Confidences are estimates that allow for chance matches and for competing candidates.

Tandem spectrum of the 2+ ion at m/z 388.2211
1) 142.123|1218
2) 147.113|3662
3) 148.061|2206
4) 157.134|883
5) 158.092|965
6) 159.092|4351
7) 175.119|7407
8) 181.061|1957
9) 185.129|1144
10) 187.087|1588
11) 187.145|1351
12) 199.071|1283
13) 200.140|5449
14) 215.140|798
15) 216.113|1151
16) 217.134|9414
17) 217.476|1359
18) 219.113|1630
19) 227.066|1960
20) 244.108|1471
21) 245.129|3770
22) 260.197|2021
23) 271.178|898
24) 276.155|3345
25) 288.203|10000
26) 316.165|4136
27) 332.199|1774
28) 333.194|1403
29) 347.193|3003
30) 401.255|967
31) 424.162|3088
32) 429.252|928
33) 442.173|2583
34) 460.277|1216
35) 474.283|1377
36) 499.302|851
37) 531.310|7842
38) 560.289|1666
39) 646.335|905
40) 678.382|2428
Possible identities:
#1 PFAIAKE, 0.99
Calculated monoisotopic mass: 774.4276 Da
Explained intensity: 39%
Cleavages seen: 6 of 6
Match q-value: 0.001
Residues the ladder does not order: none
Annotation:
1) 142.123|1218 <?>
2) 147.113|3662 <?>
3) 148.061|2206 <y1>
4) 157.134|883 <?>
5) 158.092|965 <?>
6) 159.092|4351 <?>
7) 175.119|7407 <?>
8) 181.061|1957 <?>
9) 185.129|1144 <?>
10) 187.087|1588 <?>
11) 187.145|1351 <?>
12) 199.071|1283 <?>
13) 200.140|5449 <?>
14) 215.140|798 <?>
15) 216.113|1151 <?>
16) 217.134|9414 <a2>
17) 217.476|1359 <?>
18) 219.113|1630 <?>
19) 227.066|1960 <?>
20) 244.108|1471 <?>
21) 245.129|3770 <b2>
22) 260.197|2021 <?>
23) 271.178|898 <?>
24) 276.155|3345 <y2>
25) 288.203|10000 <?>
26) 316.165|4136 <b3>
27) 332.199|1774 <internal-FAI>
28) 333.194|1403 <?>
29) 347.193|3003 <y3>
30) 401.255|967 <a4>
31) 424.162|3088 <?>
32) 429.252|928 <b4>
33) 442.173|2583 <?>
34) 460.277|1216 <y4>
35) 474.283|1377 <?>
36) 499.302|851 <?>
37) 531.310|7842 <y5>
38) 560.289|1666 <?>
39) 646.335|905 <?>
40) 678.382|2428 <y6>

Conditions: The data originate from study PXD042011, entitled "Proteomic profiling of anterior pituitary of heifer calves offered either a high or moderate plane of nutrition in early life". The sample was taken from Bos taurus. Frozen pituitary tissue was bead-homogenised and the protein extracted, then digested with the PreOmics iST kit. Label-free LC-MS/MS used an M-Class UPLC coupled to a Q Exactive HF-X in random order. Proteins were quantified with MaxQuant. The digesting enzyme was trypsin. Fragmentation was carried out by HCD.